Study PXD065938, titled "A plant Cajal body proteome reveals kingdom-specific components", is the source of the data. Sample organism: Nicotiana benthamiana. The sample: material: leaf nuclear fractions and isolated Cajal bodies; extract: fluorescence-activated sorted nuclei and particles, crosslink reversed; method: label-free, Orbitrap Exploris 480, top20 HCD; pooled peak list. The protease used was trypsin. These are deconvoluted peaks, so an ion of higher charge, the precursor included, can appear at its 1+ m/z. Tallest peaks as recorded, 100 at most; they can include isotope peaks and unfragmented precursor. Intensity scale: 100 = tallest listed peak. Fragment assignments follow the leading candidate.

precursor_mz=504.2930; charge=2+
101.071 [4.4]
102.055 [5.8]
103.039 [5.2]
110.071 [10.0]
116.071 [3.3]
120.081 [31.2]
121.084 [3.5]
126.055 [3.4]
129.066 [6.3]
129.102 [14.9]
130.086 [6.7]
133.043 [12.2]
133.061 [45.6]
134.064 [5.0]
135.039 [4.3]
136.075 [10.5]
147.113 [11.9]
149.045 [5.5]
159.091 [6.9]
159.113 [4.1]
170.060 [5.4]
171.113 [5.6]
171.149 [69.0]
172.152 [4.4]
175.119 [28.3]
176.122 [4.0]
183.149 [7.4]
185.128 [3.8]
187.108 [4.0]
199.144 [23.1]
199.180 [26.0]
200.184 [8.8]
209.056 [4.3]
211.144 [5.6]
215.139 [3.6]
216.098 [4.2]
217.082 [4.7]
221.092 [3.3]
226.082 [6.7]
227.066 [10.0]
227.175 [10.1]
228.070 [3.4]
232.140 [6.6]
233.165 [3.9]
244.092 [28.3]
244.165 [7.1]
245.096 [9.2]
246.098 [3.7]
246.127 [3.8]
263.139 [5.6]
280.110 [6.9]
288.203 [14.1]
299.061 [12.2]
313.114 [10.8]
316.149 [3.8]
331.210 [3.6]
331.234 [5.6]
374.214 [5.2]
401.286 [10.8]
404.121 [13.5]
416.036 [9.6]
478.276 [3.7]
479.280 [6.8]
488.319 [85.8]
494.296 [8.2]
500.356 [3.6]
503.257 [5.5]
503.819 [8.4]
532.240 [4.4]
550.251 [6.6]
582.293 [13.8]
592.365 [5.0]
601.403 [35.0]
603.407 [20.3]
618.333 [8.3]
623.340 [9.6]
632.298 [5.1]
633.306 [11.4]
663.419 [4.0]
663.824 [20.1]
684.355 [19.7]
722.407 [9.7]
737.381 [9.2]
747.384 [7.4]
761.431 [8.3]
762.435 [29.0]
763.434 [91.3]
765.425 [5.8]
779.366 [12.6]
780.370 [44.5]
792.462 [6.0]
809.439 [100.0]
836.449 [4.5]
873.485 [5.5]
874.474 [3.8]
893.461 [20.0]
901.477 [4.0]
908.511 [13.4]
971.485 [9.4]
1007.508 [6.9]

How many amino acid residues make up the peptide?
9 residues in total.

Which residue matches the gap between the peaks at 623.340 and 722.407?
Gap: 99.067 | Match: valine (V) | Residue mass: 99.068

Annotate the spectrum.
mz,ion
147.113,y(1) +K
331.234,y(3) +AL
494.296,y(4) +Y
623.340,y(5) +E
722.407,y(6) +V
809.439,y(7) +S
908.511,y(8) +V
199.144,b(2) +VV
129.102,y(1)-H2O
130.086,y(1)-NH3
171.149,a(2)
316.149,internal SVE
102.055,imm(E)
136.075,imm(Y)
172.152,a(2) isotope

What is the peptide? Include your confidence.
- VVSVEYALK - high

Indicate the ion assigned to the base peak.
Assignment for m/z 809.439: y(7), i.e. the last 7 residues (SVEYALK), charge 1+.

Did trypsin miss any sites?
The peptide contains none.